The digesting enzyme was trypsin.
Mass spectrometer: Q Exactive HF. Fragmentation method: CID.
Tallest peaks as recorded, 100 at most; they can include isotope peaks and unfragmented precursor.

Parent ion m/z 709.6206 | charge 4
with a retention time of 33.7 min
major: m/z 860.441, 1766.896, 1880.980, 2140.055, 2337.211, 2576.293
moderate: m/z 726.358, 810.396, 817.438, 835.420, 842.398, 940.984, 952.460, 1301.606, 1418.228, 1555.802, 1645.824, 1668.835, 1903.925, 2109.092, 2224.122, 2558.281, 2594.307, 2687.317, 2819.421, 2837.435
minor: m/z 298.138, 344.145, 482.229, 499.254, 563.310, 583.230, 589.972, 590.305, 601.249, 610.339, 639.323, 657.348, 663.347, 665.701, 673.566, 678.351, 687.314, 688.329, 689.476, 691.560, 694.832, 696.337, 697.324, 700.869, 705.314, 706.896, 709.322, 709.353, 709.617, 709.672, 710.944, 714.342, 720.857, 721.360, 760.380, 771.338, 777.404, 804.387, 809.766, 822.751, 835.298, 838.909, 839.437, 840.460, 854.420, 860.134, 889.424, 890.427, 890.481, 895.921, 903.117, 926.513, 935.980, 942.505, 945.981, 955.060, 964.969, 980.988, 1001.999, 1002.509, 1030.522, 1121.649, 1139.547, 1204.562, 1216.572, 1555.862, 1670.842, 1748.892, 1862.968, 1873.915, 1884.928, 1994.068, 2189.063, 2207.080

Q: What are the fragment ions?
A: 663.347 y11++, 720.857 y12++, 777.404 y13++, 1668.835 y14, 589.972 y15+++, 1880.980 y16, 940.984 y16++, 1994.068 y17, 2109.092 y18, 2224.122 y19, 2337.211 y20, 822.751 y21+++, 2594.307 y22, 499.254 b4, 842.398 b7, 1030.522 b17++, 1862.968 y16-H2O, 2207.080 y19-NH3, 2576.293 y22-H2O, 482.229 b4-NH3, 709.617 parent++++, 1418.228 parent++, 344.145 LDD internal, 590.305 y15+++ 13C, 721.360 y12++ 13C

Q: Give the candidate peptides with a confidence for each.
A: LQQELDDLLVDLDHQRQSVSNLEK
Confidence: almost certain

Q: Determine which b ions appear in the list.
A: b4, b7 and b17.

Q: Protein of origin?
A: Myosin-9 (Myh9, Q8VDD5), residues 1418 to 1441.

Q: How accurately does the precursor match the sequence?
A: Referenced to the computed m/z of 709.6175, the error is +4.3 ppm.